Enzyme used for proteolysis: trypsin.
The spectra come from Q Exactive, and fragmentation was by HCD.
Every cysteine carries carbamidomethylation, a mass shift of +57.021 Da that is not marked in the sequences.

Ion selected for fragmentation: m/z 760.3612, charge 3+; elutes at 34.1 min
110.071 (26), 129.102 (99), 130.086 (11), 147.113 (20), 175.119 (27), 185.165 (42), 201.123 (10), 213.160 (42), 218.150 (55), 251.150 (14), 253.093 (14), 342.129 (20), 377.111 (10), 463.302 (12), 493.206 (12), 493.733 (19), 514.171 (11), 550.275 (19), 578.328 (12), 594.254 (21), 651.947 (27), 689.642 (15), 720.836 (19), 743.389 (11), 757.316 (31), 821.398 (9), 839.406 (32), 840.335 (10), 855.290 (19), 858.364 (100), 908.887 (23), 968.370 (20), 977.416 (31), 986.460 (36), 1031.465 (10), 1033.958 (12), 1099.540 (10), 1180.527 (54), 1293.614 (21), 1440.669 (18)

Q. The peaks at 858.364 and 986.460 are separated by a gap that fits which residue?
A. gap=128.096; residue=lysine (K); residue mass=128.095

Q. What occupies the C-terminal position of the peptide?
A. That is lysine (K).

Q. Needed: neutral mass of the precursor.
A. 2278.062 Da, calculated as (m/z − 1.00728) × 3.

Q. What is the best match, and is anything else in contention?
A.
1. LVIHDCTPEDIKTYTCDAK - confident, 99%

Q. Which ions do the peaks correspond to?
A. 858.364 [y7]; 129.102 [y1-H2O]; 218.150 [y2]; 1180.527 [b10]; 213.160 [b2]; 185.165 [a2]; 986.460 [y8]; 839.406 [b7]; 977.416 [y16^2]; 757.316 [y6]; 651.947 [y16^3]; 110.071 [Imm-H]; 908.887 [y15^2]; 1293.614 [b11]; 594.254 [y5]; 342.129 [int PED]; 147.113 [y1]; 720.836 [y12^2]; 550.275 [y9^2]; 493.733 [y8^2]; 1440.669 [y12]; 689.642 [y17^3]; 251.150 [int IH]; 253.093 [int HD]; 493.206 [y4]; 1033.958 [y17^2]; 578.328 [b5]; 463.302 [b4]; 514.171 [int HDCT]; 130.086 [y1-NH3]; 1099.540 [y9]; 201.123 [y2-NH3]; 377.111 [int DCT]; 1031.465 [b17^2]; 821.398 [b7-H2O]